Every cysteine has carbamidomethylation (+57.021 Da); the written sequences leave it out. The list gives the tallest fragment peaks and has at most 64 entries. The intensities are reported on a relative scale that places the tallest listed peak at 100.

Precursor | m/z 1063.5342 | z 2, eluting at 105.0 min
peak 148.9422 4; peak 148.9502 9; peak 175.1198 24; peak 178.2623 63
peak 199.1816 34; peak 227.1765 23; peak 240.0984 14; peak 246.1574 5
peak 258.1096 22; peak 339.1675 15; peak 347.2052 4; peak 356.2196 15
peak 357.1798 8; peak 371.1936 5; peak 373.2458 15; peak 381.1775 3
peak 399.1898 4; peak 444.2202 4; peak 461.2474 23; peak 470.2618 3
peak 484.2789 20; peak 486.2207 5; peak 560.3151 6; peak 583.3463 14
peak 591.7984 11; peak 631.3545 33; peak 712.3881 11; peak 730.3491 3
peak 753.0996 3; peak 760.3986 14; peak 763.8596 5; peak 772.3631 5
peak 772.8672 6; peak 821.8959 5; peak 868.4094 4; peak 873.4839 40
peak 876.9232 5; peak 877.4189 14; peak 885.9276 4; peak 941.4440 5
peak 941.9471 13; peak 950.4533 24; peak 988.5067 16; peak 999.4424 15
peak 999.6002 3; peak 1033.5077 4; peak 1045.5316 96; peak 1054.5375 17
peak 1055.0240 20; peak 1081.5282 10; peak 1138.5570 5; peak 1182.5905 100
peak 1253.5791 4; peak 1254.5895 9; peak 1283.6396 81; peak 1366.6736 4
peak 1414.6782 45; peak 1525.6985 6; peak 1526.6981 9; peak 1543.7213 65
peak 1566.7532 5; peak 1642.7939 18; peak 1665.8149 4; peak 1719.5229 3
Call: LIEQVEMTHGDLEAVNTAR 99%
Theoretical neutral mass: 2125.0474 Da
Error: +3.0 ppm
Explained intensity: 86%
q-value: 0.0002
Neutral mass: 2125.054 Da
Stretches of unproven order: none
Fragment annotation: 175.1198 y1, 199.1816 a2, 227.1765 b2, 240.0984 int(EQ-H2O), 246.1574 y2, 258.1096 int(EQ), 339.1675 int(EQV-H2O), 347.2052 y3, 356.2196 b3, 357.1798 int(EQV), 371.1936 int(IEQ), 444.2202 y4-NH3, 461.2474 y4, 470.2618 int(IEQV), 484.2789 b4, 486.2207 int(EQVE), 560.3151 y5, 583.3463 b5, 591.7984 y11++, 631.3545 y6, 712.3881 b6, 760.3986 y7, 763.8596 y14-NH3++, 772.3631 y14++, 772.8672 y14++ iso1, 821.8959 y15++, 873.4839 y8, 876.9232 y16-H2O++, 877.4189 y16-NH3++, 885.9276 y16++, 941.4440 y17-H2O++, 950.4533 y17++, 988.5067 y9, 1045.5316 y10, 1054.5375 precursor-H2O++, 1055.0240 precursor-NH3++, 1081.5282 b9, 1138.5570 b10, 1182.5905 y11, 1253.5791 b11, 1283.6396 y12, 1366.6736 b12, 1414.6782 y13, 1525.6985 y14-H2O, 1526.6981 y14-NH3, 1543.7213 y14, 1566.7532 b14, 1642.7939 y15, 1665.8149 b15

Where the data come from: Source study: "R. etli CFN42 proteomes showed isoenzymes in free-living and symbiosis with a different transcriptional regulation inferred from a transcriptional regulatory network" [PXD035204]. The analysed material came from Rhizobium etli CFN 42. Recorded for this sample: strain: CFN42; material: bacteroids from root nodules; setting: symbiosis with Phaseolus vulgaris; time: 18 days post-inoculation. Proteins were digested with trypsin. Spectra were recorded on LTQ using HCD fragmentation.